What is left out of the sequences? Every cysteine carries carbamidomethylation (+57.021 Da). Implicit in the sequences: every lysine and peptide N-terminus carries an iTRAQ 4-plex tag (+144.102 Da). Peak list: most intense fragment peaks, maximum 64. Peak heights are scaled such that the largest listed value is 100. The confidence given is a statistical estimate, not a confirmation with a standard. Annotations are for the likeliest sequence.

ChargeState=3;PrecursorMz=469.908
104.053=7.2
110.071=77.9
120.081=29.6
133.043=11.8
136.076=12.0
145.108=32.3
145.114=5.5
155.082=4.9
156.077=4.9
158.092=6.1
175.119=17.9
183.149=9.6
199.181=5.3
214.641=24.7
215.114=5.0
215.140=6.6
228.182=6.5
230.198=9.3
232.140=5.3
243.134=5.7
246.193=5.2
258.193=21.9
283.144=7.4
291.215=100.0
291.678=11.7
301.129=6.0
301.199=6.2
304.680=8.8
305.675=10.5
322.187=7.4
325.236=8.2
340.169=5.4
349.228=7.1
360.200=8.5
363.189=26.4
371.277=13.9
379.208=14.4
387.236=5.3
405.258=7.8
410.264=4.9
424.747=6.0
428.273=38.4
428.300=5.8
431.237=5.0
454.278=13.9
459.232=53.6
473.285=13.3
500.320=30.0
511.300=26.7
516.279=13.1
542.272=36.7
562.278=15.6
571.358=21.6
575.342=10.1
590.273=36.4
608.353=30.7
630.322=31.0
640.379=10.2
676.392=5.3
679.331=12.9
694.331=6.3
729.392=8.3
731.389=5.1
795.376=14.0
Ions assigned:
Imm-H	110.071
Imm-F	120.081
Imm-Y	136.076
intact tag	145.108
y1-NH3	158.092
y1	175.119
y2-NH3	215.114
a1	230.198
y2	232.140
b1	258.193
y5 2+	340.169
y3	379.208
b2	387.236
b3	516.279
y4	542.272
b4	630.322
y5	679.331
b5	729.392
First choice: LEENVHYFGR, almost certain
Elemental formula: C61[13C]3H94N17[15N]O18
Theoretical neutral mass: 1406.7064 Da
Intensity explained: 34%
Cleavages seen: 9 of 9
Source protein: Complex I assembly factor ACAD9, mitochondrial (Acad9, Q8JZN5)
Measured neutral mass: 1406.702 Da

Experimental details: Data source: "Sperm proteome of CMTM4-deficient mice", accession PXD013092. This one is from Mus musculus. Sample conditions: material: sperm; itraq mix: Cmtm4 knockout and wild type. Protein cleavage by trypsin. Which instrument? Q Exactive.